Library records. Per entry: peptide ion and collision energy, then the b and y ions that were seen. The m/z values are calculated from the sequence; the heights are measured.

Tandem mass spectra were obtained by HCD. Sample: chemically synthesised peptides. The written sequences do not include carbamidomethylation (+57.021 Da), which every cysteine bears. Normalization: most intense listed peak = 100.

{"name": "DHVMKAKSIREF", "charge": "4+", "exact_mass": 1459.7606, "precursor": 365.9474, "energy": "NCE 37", "peakList": [[850.478, 8, "y7"], [779.441, 8, "y6"], [651.346, 29, "y5"], [564.314, 8, "y4"], [483.202, 2, "b4"], [451.230, 22, "y3"], [390.224, 2, "y6(2+)"], [352.162, 53, "b3"], [253.093, 100, "b2"], [226.119, 3, "y3(2+)"], [166.086, 23, "y1"]]}

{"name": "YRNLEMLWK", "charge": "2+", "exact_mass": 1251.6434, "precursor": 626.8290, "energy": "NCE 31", "peakList": [[1106.545, 30, "b8"], [933.486, 4, "y7"], [920.466, 100, "b7"], [807.382, 41, "b6"], [676.341, 22, "b5"], [577.317, 8, "y4"], [553.776, 4, "b8(2+)"], [446.276, 3, "y3"], [404.195, 3, "b6(2+)"], [333.192, 42, "y2"], [147.113, 32, "y1"]]}

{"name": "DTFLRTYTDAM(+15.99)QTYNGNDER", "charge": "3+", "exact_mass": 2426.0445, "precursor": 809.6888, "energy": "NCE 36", "peakList": [[1184.558, 24, "b10"], [1113.521, 100, "b9"], [1096.465, 13, "y9"], [998.494, 11, "b8"], [968.407, 40, "y8"], [897.446, 10, "b7"], [867.359, 54, "y7"], [704.296, 43, "y6"], [633.336, 10, "b5"], [590.253, 32, "y5"], [419.188, 8, "y3"], [304.162, 64, "y2"], [217.082, 13, "b2"], [175.119, 42, "y1"]]}

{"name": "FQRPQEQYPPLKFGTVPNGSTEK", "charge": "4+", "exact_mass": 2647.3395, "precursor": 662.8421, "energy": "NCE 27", "peakList": [[1384.701, 5, "b11"], [1077.511, 30, "b8"], [989.490, 5, "y10"], [959.005, 5, "b16(2+)"], [914.448, 17, "b7"], [909.470, 9, "b15(2+)"], [867.957, 12, "y16(2+)"], [834.752, 4, "b22(3+)"], [834.431, 10, "y22(3+)"], [791.745, 8, "y21(3+)"], [791.738, 8, "b21(3+)"], [786.425, 100, "y15(2+)"], [739.711, 5, "y20(3+)"], [737.899, 20, "y14(2+)"], [732.352, 40, "y7"], [636.312, 7, "b10(2+)"], [635.299, 44, "y6"], [587.786, 4, "b9(2+)"], [578.974, 4, "y16(3+)"], [539.259, 25, "b8(2+)"], [524.619, 26, "y15(3+)"], [521.257, 5, "y5"], [492.268, 4, "y14(3+)"], [457.728, 24, "b7(2+)"], [432.235, 5, "b3"], [393.698, 6, "b6(2+)"], [366.680, 32, "y7(2+)"], [276.134, 4, "b2"], [147.113, 5, "y1"]]}

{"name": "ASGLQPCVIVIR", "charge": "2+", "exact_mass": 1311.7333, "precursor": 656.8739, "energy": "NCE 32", "peakList": [[984.566, 17, "y8"], [856.507, 100, "y7"], [759.455, 4, "y6"], [500.355, 5, "y4"], [457.241, 4, "b5"], [428.757, 8, "y7(2+)"], [387.271, 4, "y3"], [329.182, 12, "b4"], [288.203, 2, "y2"], [216.098, 16, "b3"], [175.119, 8, "y1"], [159.076, 1, "b2"]]}

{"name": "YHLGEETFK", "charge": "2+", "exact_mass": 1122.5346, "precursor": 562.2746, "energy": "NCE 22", "peakList": [[977.436, 4, "b8"], [830.368, 1, "b7"], [823.420, 100, "y7"], [729.320, 2, "b6"], [710.336, 47, "y6"], [653.314, 2, "y5"], [600.278, 3, "b5"], [524.271, 4, "y4"], [480.743, 52, "y8(2+)"], [471.235, 2, "b4"], [414.214, 34, "b3"], [395.229, 3, "y3"], [301.130, 91, "b2"], [294.181, 2, "y2"], [147.113, 5, "y1"]]}

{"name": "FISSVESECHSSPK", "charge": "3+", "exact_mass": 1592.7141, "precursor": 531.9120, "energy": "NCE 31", "peakList": [[1159.505, 4, "y10"], [1060.436, 29, "y9"], [931.394, 35, "y8"], [844.362, 9, "y7"], [723.830, 8, "y13(2+)"], [715.319, 12, "y6"], [667.288, 100, "y12(2+)"], [623.772, 20, "y11(2+)"], [580.256, 26, "y10(2+)"], [555.289, 6, "y5"], [530.722, 15, "y9(2+)"], [466.201, 10, "y8(2+)"], [418.230, 11, "y4"], [358.163, 2, "y6(2+)"], [348.192, 3, "b3"], [331.198, 9, "y3"], [261.160, 24, "b2"], [244.166, 20, "y2"], [147.113, 7, "y1"]]}

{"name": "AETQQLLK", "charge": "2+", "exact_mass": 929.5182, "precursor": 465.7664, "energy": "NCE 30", "peakList": [[859.488, 10, "y7"], [730.446, 100, "y6"], [629.398, 13, "y5"], [501.340, 14, "y4"], [373.281, 11, "y3"], [365.727, 8, "y6(2+)"], [260.197, 23, "y2"], [201.087, 57, "b2"], [147.113, 74, "y1"]]}

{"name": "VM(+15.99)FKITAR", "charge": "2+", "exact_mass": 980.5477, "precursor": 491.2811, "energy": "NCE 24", "peakList": [[882.487, 2, "y7"], [807.443, 1, "b7"], [735.451, 100, "y6"], [635.359, 4, "b5"], [588.383, 25, "y5"], [522.274, 3, "b4"], [460.288, 35, "y4"], [441.747, 53, "y7(2+)"], [394.180, 8, "b3"], [368.229, 15, "y6(2+)"], [347.204, 14, "y3"], [247.111, 32, "b2"], [246.156, 1, "y2"], [175.119, 7, "y1"]]}